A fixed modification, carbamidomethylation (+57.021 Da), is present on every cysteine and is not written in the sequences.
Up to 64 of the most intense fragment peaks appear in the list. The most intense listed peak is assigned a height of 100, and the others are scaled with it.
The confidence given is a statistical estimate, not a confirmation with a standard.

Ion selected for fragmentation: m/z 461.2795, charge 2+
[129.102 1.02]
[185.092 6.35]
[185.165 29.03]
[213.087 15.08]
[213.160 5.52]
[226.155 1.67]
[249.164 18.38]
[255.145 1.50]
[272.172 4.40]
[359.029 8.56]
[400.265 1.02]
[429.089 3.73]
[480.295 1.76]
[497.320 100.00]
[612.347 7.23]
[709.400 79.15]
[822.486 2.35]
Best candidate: VIPDPKPR
P(correct): 99%
Other candidates: n/a
Chemical formula: C42H72N12O11
Monoisotopic mass: 920.5444 Da
Error: +0.1 ppm
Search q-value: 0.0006
Species: Trichoplusia ni
Observed mass: 920.544 Da
Stretches of unproven order: P7-R8
Interpreted peaks:
185.092,int. PD-CO
185.165,a(2)
213.087,int. PD
213.160,b(2)
226.155,int. PK
249.164,y(4)++
255.145,y(2)-NH3
272.172,y(2)
400.265,y(3)
480.295,y(4)-NH3
497.320,y(4)
612.347,y(5)
709.400,y(6)
822.486,y(7)

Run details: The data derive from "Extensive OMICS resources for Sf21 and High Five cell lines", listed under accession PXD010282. The study's record names Spodoptera frugiperda and Trichoplusia ni. Sample conditions: strain: High Five; material: cells; extract: tryptic peptides, high pH reversed-phase prefractionated; method: MaxQuant Andromeda peak list, HCD FTMS. Cleavage enzyme: trypsin. The peak lists were processed by MaxQuant, which moves fragments of known charge to their 1+ m/z.